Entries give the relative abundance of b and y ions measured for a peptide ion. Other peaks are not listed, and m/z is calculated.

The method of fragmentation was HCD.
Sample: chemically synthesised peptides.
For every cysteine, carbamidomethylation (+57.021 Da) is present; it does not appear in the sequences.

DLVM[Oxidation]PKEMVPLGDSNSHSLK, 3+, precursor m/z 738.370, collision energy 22
147.11	2	y1
229.12	4	b2
260.20	1	y2
328.19	5	b3
347.23	2	y3
386.70	3	y7 2+
472.73	4	y9 2+
475.22	6	b4
480.73	4	b8 2+
529.27	3	y10 2+
530.26	8	b9 2+
571.32	1	y5
572.27	1	b5
577.79	100	y11 2+
578.79	11	b10 2+
627.33	2	y12 2+
635.33	2	b11 2+
663.84	1	b12 2+
685.36	2	y6
772.39	3	y7
829.41	4	b7
869.94	11	y16 2+
887.42	5	y8
933.94	2	b17 2+
943.46	8	y17 2+
944.44	22	y9
960.45	15	b8
993.00	3	y18 2+
1034.00	2	b19 2+
1057.53	8	y10
1059.52	39	b9
1154.58	22	y11

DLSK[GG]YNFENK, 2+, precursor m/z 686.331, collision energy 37
147.11	35	y1
229.12	46	b2
261.16	86	y2
316.15	5	b3
390.20	25	y3
418.20	4	b6 2+
528.76	6	y7 2+
537.27	43	y4
558.29	5	b4
572.28	5	y8 2+
651.31	58	y5
721.35	6	b5
814.37	100	y6
1056.51	10	y7
1143.54	27	y8

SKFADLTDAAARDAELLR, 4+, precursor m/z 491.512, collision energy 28
175.12	5	y1
216.13	6	b2
275.14	2	b5 2+
288.20	2	y2
363.20	2	b3
382.20	3	b7 2+
401.29	5	y3
434.24	4	b4
434.57	2	y12 3+
436.75	2	y7 2+
472.27	20	y8 2+
507.79	50	y9 2+
530.33	2	y4
543.31	58	y10 2+
549.27	20	b5
600.82	100	y11 2+
651.34	32	y12 2+
662.35	15	b6
707.89	2	y13 2+
716.39	2	y6
763.40	2	b7
765.40	3	y14 2+
878.43	4	b8